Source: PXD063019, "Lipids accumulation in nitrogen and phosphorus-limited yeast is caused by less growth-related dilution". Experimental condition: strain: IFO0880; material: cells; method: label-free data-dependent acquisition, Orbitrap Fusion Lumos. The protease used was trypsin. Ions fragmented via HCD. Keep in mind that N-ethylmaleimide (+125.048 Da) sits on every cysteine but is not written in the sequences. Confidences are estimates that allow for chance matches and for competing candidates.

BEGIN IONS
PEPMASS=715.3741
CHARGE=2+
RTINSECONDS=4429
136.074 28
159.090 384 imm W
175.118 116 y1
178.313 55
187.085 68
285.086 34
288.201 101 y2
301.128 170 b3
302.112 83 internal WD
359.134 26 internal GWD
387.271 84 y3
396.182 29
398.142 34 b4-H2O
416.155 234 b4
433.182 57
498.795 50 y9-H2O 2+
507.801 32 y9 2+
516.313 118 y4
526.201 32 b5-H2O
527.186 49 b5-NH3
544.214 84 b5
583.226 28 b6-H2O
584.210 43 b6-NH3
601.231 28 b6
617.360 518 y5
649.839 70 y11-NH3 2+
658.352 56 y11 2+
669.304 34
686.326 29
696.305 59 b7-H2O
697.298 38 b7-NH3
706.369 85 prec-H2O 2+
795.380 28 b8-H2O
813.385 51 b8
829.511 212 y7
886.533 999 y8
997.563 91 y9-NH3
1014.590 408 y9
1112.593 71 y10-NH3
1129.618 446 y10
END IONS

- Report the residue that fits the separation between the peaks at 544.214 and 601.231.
  The residue mass of glycine (G) is 57.021, which matches the gap of 57.017.

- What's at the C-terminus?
  R (arginine).

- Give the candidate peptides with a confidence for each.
  GGWDQGLVTEVIR
P(correct): 99%

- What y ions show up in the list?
  y1, y2, y3, y4, y5, y7, y8, y9, y10 and y11.

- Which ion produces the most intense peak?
  The ion at m/z 886.533 is y8, corresponding to the last 8 residues (GLVTEVIR), charge 1+.

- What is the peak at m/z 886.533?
  Ion: y8. m/z: 886.533. Corresponds to the last 8 residues (GLVTEVIR), charge 1+.